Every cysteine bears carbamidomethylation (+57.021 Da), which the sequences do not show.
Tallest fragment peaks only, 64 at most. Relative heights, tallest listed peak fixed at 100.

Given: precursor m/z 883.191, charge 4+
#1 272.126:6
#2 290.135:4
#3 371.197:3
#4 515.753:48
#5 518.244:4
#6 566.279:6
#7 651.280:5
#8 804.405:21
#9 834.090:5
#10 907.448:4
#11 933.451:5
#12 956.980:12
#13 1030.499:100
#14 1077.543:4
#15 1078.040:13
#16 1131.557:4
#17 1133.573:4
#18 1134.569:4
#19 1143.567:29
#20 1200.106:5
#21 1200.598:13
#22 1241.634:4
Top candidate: STTVEVKTTVTDQGASHAVTGTNLTPEGQACIQK
Confidence: low
Runners-up: STTVEVKTTVTEQGGSHAVTGTNLTPEGQACIQK [very low]
The evidence is split between these peptides.
Peaks accounted for, taking the likeliest candidate: 272.126 b3-H2O; 290.135 b3; 371.197 b4-H2O; 515.753 y9++; 518.244 b5; 566.279 y10++; 804.405 y7; 834.090 b25+++; 907.448 b18++; 933.451 y8; 956.980 b19++; 1030.499 y9; 1077.543 b22-H2O++; 1078.040 b22-NH3++; 1131.557 y10; 1134.569 y22++; 1143.567 b23++; 1200.106 b24++; 1200.598 b24++ iso1; 1241.634 b25-H2O++

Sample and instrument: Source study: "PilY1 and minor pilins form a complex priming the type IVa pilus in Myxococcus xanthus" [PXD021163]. The sample was taken from Myxococcus xanthus DK 1622. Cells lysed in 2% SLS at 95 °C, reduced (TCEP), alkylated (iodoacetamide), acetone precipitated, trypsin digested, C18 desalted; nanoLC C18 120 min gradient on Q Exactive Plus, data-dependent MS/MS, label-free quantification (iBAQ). Recorded for this sample: strain: DK1622 derivative. Proteins were subjected to digestion with trypsin.